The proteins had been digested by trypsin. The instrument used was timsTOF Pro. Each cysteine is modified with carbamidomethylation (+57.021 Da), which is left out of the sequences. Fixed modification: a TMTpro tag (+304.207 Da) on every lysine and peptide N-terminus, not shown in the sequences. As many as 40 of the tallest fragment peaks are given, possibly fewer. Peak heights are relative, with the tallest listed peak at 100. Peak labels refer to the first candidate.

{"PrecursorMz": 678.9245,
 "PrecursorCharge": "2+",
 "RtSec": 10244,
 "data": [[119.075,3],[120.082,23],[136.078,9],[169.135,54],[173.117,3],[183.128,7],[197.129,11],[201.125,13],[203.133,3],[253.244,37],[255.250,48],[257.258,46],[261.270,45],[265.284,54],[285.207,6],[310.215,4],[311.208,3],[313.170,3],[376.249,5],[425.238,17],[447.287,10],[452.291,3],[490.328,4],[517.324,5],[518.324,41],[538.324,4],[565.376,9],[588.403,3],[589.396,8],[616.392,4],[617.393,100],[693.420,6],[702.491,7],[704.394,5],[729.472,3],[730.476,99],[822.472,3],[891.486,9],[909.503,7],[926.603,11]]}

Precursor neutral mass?
From (m/z − 1.00728) × 2 we get 1355.834 Da.

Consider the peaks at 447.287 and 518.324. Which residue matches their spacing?
The distance between the peaks is 71.037, which fits the residue mass of alanine (A), 71.037.

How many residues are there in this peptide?
Peptide length = 11 residues.

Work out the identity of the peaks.
  376.249 b1 +A
  447.287 b2 +A
  518.324 b3 +A
  617.393 b4 +V
  730.476 b5 +L
  926.603 b7 +PV
  490.328 a3
  589.396 a4
  425.238 internal PVLD
  538.324 internal PVLDL

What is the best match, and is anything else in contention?
AAAVLPVLDLA
Est. probability: 95%

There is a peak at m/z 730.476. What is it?
The identity of the m/z 730.476 peak is b5: the first 5 residues (AAAVL), charge 1+.